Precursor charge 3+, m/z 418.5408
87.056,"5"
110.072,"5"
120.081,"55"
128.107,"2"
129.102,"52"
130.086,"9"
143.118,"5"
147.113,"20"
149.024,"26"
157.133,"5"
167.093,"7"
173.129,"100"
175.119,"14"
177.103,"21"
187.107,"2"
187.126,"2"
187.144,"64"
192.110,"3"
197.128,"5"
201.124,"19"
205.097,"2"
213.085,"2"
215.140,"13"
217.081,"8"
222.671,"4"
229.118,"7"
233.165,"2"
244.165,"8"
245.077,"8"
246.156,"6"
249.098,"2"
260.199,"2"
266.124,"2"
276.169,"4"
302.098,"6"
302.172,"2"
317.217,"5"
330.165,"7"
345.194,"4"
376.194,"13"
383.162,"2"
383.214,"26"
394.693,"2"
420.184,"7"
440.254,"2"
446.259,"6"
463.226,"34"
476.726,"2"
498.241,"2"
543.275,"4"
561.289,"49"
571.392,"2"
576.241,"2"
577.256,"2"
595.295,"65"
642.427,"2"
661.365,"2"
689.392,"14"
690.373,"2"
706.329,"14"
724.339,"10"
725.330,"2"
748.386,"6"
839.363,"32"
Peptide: SLTLDEPDHAR
Chance of being right: 0.99
Molecular formula: C52H84N16O20 | Monoisotopic mass: 1252.6048 Da | Precursor error: -3.4 ppm | Bonds covered: 9 of 10 | From protein: 2-oxoglutarate reductase (BJF96_g5875, A0A2J8F126) | Residues: 389-399 | Measured neutral mass: 1252.601 Da | Stretches of unproven order: S1-L2
Peaks accounted for: 110.072 [immonium H], 173.129 [a2], 175.119 [y1], 192.110 [y3^2], 201.124 [b2], 246.156 [y2], 302.172 [b3], 330.165 [int. TLD], 383.214 [y3], 420.184 [y7^2], 476.726 [y8^2], 498.241 [y4], 595.295 [y5], 706.329 [y6-18], 724.339 [y6], 839.363 [y7]

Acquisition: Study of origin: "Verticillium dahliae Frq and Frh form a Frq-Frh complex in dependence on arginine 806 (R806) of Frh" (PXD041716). Biological source: Verticillium dahliae JR2. The sample: strain: JR2; material: mycelium; medium: simulated xylem medium; time: 2 days; extract: GFP pull-down eluate. Enzymatic digestion was performed using trypsin. The peptides were measured on Q Exactive HF. These are deconvoluted peaks, so an ion of higher charge, the precursor included, can appear at its 1+ m/z.